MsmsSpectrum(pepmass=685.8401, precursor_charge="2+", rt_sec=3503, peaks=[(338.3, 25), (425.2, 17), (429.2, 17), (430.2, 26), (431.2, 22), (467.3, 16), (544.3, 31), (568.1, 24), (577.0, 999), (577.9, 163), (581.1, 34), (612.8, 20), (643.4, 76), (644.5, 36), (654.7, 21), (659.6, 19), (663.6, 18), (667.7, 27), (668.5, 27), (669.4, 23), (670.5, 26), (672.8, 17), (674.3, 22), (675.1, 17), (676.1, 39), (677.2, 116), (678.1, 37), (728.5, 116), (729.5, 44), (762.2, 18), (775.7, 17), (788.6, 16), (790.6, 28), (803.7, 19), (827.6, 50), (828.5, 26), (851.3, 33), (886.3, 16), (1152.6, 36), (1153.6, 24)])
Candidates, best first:
* FAPDLVFNEYR	confident, 99%
Mods: none | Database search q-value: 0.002 | Source protein: Androgen receptor (AR, P10275) | Position in protein: 765-775 | Measured neutral mass: 1369.666 Da | Order taken from the database: F1-A2, P3-L5, Y10-R11
What each peak is:
* 338.3 = y2
* 467.3 = y3
* 544.3 = b5
* 577.0 = y9^2
* 643.4 = b6
* 644.5 = b6 M+1
* 677.2 = precursor-18^2
* 728.5 = y5
* 729.5 = y5 M+1
* 790.6 = b7
* 827.6 = y6
* 828.5 = y6 M+1
* 1152.6 = y9
* 1153.6 = y9 M+1

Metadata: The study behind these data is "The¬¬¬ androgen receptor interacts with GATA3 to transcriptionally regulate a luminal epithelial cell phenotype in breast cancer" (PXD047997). The biological material was derived from Homo sapiens. Sample conditions: material: breast cancer cell line chromatin; extract: chromatin immunoprecipitation (RIME). The peptides result from digestion with trypsin. Precursors were fragmented using CID; instrument: LTQ Orbitrap Velos. Fragment masses are of low resolution, good to about 0.5 m/z.